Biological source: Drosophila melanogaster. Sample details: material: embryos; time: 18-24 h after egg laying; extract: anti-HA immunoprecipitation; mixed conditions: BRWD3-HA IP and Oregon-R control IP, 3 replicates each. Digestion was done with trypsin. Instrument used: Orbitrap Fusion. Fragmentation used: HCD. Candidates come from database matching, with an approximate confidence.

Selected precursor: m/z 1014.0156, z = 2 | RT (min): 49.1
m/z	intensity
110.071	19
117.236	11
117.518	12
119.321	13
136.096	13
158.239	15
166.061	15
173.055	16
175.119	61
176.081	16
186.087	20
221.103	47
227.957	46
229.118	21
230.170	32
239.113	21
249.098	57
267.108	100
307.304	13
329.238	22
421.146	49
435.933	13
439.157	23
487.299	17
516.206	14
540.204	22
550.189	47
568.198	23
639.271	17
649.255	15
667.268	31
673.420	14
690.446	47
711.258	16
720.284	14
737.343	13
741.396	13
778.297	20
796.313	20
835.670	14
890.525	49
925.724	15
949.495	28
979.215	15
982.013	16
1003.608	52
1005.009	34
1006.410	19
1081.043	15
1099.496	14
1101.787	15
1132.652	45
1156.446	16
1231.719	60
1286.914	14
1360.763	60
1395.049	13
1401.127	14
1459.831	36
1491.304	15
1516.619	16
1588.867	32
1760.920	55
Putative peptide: EHGDEVEVELAETGK(+229.16)R [0.99]
Modified residues: a TMT 6/10/11-plex tag on K15; Elemental formula: C82[13C]4H140N23[15N]O32; Precursor mass error: -0.2 ppm; Matched intensity: 68%; Bonds covered: 11 of 15; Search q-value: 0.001; Precursor neutral mass: 2026.017 Da
Fragment ions: b2 at 267.108 | y1 at 175.119 | y10 at 1360.763 | y9 at 1231.719 | b2-H2O at 249.098 | y14 at 1760.920 | y7 at 1003.608 | y6 at 890.525 | b4-H2O at 421.146 | y4 at 690.446 | b5-H2O at 550.189 | y8 at 1132.652 | y11 at 1459.831 | p-H2O 2+ at 1005.009 | y12 at 1588.867 | cleaved tag at 230.170 | b6 at 667.268 | y15 2+ at 949.495 | b5 at 568.198 | b4 at 439.157 | a5 at 540.204 | a2 at 239.113 | EV internal at 229.118 | b7 at 796.313 | b7-H2O at 778.297 | immonium H at 110.071 | b9-H2O at 1006.410 | a6 at 639.271 | GD internal at 173.055 | b6-H2O at 649.255 | y4-NH3 at 673.420